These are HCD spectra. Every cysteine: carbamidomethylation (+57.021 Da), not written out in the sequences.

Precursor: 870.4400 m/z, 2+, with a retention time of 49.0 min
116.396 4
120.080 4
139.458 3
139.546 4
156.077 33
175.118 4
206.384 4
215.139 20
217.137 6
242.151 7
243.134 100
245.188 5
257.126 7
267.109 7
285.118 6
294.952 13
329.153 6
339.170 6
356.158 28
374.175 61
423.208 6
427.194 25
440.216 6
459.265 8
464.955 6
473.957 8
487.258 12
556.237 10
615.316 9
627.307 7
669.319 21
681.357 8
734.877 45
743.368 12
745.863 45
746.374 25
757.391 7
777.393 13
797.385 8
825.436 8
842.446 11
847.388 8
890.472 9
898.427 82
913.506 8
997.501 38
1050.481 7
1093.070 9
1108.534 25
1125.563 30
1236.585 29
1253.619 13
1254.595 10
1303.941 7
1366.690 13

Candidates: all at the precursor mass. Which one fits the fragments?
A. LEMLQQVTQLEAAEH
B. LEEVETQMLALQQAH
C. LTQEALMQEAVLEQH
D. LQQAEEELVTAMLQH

Best fit: A

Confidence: near certain, 99%
Explained peaks: b2 = 243.13; y8 = 898.43; b3 = 374.18; y9 = 997.50; y1 = 156.08; y10 = 1125.56; y11-NH3 = 1236.59; y3 = 356.16; y10-NH3 = 1108.53; y4 = 427.19; y6 = 669.32; a2 = 215.14; y11 = 1253.62; y12 = 1366.69; b4 = 487.26; b6 = 743.37; b7 = 842.45; y5 = 556.24; b5 = 615.32; y7 = 797.39; a4 = 459.27; y11^2 = 627.31; internal-QQ = 257.13; internal-LQ = 242.15; y2-H2O = 267.11; y2 = 285.12